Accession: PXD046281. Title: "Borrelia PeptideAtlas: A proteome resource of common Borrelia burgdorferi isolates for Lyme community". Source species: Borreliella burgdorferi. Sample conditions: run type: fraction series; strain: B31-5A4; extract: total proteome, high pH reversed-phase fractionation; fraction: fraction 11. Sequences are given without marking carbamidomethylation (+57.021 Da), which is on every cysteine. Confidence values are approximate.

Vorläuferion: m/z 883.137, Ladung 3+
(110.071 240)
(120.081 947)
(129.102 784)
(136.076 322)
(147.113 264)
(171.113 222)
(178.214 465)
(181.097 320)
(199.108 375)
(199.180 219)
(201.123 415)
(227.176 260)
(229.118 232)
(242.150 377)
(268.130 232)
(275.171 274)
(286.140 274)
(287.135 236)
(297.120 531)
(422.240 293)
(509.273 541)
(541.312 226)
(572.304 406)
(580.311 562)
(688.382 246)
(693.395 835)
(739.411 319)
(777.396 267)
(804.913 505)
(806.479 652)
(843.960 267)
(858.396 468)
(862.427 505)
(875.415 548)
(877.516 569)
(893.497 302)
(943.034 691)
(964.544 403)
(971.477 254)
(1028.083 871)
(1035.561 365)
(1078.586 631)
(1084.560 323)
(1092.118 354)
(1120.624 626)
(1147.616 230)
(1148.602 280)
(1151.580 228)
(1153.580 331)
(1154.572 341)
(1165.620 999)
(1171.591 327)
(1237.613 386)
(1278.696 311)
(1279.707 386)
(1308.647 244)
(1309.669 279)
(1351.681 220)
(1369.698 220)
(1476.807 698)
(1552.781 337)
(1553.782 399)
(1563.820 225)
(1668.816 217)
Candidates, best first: {"(ac)-DKSVVGN(deam)DLLSPTLSNSAILASFGAK": "99%"}
Modified residues: acetylation on the N-terminus and deamidation on N7 | Molecular formula: C116H191N29O41 | Monoisotopic mass: 2646.3752 Da | Bonds covered: 17 of 25 | Observed mass: 2646.389 Da | Stretches of unproven order: D1-K2, S3-D8, P12-T13, G24-A25
Assigned peaks:
120.081  imm F
129.102  y1-18
147.113  y1
171.113  int(PT-28)
181.097  int(PT-18)
199.108  int(PT)
199.180  int(LL-28)
201.123  y2-17
227.176  int(LL)
229.118  int(DL)
268.130  b2-18
275.171  y3
286.140  b2
422.240  y4
509.273  y5
580.311  y6
693.395  y7
806.479  y8
858.396  b8
877.516  y9
964.544  y10
971.477  b9
1078.586  y11
1084.560  b10
1147.616  y12-18
1148.602  y12-17
1153.580  b11-18
1154.572  b11-17
1165.620  y12
1171.591  b11
1278.696  y13
1279.707  y13 isotope
1351.681  b13-18
1369.698  b13
1476.807  y15
1552.781  b15-17
1553.782  b15-17 isotope
1563.820  y16